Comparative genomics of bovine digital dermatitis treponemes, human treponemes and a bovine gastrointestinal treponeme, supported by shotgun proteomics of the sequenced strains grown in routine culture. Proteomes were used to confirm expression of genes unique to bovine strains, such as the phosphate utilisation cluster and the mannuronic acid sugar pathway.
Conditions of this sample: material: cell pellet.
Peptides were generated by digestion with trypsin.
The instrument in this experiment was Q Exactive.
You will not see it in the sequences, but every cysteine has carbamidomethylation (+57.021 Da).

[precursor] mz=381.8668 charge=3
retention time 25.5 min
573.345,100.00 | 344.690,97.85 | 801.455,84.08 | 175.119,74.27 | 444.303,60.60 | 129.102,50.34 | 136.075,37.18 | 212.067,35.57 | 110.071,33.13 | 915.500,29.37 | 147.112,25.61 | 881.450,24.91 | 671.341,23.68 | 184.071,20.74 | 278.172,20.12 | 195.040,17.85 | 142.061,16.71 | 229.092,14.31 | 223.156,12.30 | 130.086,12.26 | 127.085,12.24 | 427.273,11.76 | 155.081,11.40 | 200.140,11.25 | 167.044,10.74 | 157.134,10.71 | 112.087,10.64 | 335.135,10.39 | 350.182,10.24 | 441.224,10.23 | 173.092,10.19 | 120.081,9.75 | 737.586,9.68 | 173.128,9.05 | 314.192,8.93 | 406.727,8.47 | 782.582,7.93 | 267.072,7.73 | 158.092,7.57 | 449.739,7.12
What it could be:
- NNNIDEIRR, probability 0.99
PTMs: none; Precursor mass error: -0.6 ppm; Bond coverage: 6 of 8; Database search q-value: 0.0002; Protein: Amidohydrolase-related domain-containing protein (HMPREF9195_00479, A0AA87NNW0); Location: 135-143; Stretches of unproven order: I7-R8
Labelled peaks: 573.345 (y4); 344.690 (y5²⁺); 801.455 (y6); 175.119 (y1); 444.303 (y3); 212.067 (b2-NH3); 915.500 (y7); 671.341 (y5-NH3); 278.172 (y4-H2O²⁺); 229.092 (b2); 427.273 (y3-NH3); 112.087 (imm(R-NH3)); 314.192 (y2-NH3); 158.092 (y1-NH3); 449.739 (y7-NH3²⁺)